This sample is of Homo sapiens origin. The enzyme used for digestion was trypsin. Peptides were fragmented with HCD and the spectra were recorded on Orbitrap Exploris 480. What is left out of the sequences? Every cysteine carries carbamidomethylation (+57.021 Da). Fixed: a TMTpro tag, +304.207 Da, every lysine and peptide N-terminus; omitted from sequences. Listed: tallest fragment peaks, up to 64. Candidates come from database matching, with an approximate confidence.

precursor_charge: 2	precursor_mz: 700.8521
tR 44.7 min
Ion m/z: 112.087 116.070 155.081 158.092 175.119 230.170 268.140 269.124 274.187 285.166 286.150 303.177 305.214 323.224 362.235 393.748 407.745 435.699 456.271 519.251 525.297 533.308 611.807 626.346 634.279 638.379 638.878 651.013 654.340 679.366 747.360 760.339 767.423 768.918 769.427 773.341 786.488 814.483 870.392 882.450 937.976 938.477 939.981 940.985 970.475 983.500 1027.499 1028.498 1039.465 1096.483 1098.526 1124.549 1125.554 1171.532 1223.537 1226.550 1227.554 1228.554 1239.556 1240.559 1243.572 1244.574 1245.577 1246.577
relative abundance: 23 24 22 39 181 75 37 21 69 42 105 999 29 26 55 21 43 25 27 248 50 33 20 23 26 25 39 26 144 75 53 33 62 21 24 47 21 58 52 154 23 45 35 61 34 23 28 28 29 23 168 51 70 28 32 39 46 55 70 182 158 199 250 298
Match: GYELDTDQR
Match probability: 99%
Modifications: only the fixed ones
Share of listed intensity explained: 48%
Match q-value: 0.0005
Protein match: Multiple epidermal growth factor-like domains protein 6 (MEGF6, O75095)
Protein positions: 360-368
Measured neutral mass: 1399.690 Da
Order not fixed by the main ion series: none
Peak annotations:
112.087 → R-NH3 immonium
158.092 → y1-NH3+
175.119 → y1+
285.166 → y2-H2O+
286.150 → y2-NH3+
303.177 → y2+
305.214 → whole tag
362.235 → b1+
519.251 → y4+
525.297 → b2+
626.346 → a3+
634.279 → y5+
654.340 → b3+
747.360 → y6+
767.423 → b4+
882.450 → b5+
983.500 → b6+
1039.465 → y8+
1098.526 → b7+